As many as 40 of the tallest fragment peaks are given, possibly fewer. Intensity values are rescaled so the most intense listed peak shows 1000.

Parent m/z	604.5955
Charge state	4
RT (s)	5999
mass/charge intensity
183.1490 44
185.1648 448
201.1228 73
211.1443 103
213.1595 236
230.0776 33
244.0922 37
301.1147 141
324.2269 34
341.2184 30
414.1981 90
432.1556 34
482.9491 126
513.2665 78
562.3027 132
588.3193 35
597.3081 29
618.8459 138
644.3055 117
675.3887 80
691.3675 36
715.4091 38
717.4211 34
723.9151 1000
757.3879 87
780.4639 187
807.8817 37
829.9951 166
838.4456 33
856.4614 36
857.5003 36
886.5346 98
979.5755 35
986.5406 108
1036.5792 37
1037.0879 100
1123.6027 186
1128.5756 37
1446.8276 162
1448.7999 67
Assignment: VIMDGGAIVIPLLHEIRPVNMK (confidence 0.99)
PTMs: none; Formula: C109H187N29O28S2; Calculated monoisotopic mass: 2414.3542 Da; Bonds covered: 12 of 21; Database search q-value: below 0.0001; Protein match: Band 7 protein (Pden_4673, A1BB40); Residues: 47-68; Protein's organism: Paracoccus denitrificans
Fragment ions: 183.1490 is int(IP-CO) | 185.1648 is a2 | 211.1443 is int(IP) | 213.1595 is b2 | 230.0776 is int(DGG) | 301.1147 is int(DGGA) | 324.2269 is int(IPL) | 341.2184 is int(GAIV) | 482.9491 is y12+++ | 562.3027 is y9++ | 588.3193 is y5 | 618.8459 is y10++ | 644.3055 is b7 | 675.3887 is y11++ | 715.4091 is b14++ | 723.9151 is y12++ | 757.3879 is b8 | 780.4639 is y13++ | 829.9951 is y14++ | 838.4456 is b9-H2O | 856.4614 is b9 | 857.5003 is y7 | 886.5346 is y15++ | 986.5406 is y8 | 1036.5792 is y19++ | 1123.6027 is y9 | 1446.8276 is y12

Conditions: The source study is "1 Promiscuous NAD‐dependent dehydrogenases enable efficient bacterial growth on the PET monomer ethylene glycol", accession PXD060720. Sample source (organism): Paracoccus denitrificans SD1. Experimental condition: material: cells. Digestion was done with trypsin. The instrument in this experiment was Orbitrap Exploris 480; ions were fragmented by HCD.